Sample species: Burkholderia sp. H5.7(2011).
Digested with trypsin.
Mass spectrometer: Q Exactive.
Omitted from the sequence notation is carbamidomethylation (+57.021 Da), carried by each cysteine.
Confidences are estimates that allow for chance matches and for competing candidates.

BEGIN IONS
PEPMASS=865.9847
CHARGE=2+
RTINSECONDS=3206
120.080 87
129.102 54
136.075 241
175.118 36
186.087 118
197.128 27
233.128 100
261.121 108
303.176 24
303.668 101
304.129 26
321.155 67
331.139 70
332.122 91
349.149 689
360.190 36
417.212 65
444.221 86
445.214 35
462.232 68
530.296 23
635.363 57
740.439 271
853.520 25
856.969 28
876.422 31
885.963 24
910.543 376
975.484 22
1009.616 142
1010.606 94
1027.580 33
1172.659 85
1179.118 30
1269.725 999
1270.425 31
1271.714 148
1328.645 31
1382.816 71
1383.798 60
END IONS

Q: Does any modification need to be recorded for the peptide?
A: Negative.

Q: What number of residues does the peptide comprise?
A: 16 residues long.

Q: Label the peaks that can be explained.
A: y1 (175.118); y3 (303.176); y7 (740.439); y8 (853.520); y9 (910.543); y10 (1009.616); y12 (1269.725); y12(2+) (635.363); y13 (1382.816); b2 (186.087); b3 (349.149); b4 (462.232); b3-18 (331.139); b3-17 (332.122); b4-18 (444.221); a3 (321.155); p-18(2+) (856.969); internal PY-28 (233.128); internal PY (261.121); internal PYV (360.190); internal PYVG (417.212); internal PYVGL (530.296); imm Y (136.075)

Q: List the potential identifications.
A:
1. QGYLPYVGLPNILAGR (prob. 99%)

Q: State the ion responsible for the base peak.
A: At m/z 1269.725 the ion is y12, which denotes the last 12 residues (PYVGLPNILAGR), charge 1+.